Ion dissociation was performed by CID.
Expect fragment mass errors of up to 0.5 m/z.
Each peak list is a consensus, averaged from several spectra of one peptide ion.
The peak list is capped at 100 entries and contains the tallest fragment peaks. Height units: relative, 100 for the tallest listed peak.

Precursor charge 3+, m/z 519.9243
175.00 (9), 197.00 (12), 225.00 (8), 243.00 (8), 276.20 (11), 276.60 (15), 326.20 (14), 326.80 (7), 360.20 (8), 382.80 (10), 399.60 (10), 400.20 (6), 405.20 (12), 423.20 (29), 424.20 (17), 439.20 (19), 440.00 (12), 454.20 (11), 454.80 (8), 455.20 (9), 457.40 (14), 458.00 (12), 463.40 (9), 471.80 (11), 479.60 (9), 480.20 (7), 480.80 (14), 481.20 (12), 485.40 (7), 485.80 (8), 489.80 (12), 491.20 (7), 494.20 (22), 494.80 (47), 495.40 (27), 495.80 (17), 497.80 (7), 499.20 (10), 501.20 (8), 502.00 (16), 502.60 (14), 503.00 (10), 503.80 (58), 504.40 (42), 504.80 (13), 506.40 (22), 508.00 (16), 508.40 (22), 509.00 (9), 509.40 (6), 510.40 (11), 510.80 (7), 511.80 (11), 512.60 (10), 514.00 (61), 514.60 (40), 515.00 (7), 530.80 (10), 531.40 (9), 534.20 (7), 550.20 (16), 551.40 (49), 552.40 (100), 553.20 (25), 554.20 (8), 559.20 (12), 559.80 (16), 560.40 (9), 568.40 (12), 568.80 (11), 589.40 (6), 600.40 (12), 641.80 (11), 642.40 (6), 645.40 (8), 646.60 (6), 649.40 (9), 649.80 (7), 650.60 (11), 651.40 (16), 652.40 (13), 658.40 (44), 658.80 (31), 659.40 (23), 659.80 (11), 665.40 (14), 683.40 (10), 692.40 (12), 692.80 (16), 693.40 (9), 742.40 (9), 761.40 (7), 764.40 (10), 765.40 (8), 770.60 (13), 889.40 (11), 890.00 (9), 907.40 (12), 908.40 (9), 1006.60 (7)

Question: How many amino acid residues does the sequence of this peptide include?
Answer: The peptide is 13 residues long.

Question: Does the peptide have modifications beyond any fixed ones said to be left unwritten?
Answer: Nope.

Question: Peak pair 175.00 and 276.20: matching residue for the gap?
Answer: The spacing of 101.20 matches threonine (T), whose residue mass is 101.05.

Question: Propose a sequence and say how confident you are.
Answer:
- EIPSAFDFVEFTR	near certain, 99%

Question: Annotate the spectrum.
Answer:
| m/z | ion |
|---|---|
| 175.00 | y1 |
| 276.20 | y2 |
| 423.20 | y3 |
| 457.40 | y7(2+) |
| 480.20 | b5-H2O |
| 494.80 | b9-H2O(2+) |
| 503.80 | b9(2+) |
| 514.00 | precursor-H2O(3+) |
| 530.80 | y8(2+) |
| 534.20 | y4-H2O |
| 552.40 | y4 |
| 568.40 | b10(2+) |
| 641.80 | b11(2+) |
| 645.40 | b6 |
| 651.40 | y5 |
| 658.40 | y11(2+) |
| 692.40 | b12(2+) |
| 907.40 | b8 |
| 1006.60 | b9 |